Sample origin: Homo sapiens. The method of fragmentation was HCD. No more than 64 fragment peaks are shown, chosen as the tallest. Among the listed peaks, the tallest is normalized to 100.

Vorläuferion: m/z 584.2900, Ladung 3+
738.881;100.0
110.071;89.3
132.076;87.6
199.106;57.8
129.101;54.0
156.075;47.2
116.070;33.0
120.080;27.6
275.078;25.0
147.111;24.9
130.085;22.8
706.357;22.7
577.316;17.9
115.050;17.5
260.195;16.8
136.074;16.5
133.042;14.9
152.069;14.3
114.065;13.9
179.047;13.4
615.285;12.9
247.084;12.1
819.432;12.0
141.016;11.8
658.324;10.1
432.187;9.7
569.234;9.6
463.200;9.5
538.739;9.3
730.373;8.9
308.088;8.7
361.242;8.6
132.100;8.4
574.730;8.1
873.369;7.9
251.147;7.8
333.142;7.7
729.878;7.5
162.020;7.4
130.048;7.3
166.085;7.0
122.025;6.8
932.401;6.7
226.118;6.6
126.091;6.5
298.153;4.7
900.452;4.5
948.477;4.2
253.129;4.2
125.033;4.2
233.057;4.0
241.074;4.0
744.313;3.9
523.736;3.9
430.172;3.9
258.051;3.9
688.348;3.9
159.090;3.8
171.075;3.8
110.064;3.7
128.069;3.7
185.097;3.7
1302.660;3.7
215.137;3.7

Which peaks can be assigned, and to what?
120.080 is Imm-F | 129.101 is y(1)-H2O | 130.085 is y(1)-NH3 | 133.042 is Imm-C(cam) | 147.111 is y(1) | 247.084 is a(2) | 258.051 is b(2)-NH3 | 260.195 is y(2) | 275.078 is b(2) | 361.242 is y(3) | 577.316 is y(5) | 658.324 is PRFQE internal | 688.348 is y(6)-H2O | 706.357 is y(6) | 729.878 is y(12)-H2O++ | 730.373 is y(12)-NH3++ | 738.881 is y(12)++ | 819.432 is y(7) | 932.401 is b(7) | 948.477 is y(8)

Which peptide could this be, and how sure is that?
NC[+57.0215]PRFQELESETLK, probability 0.90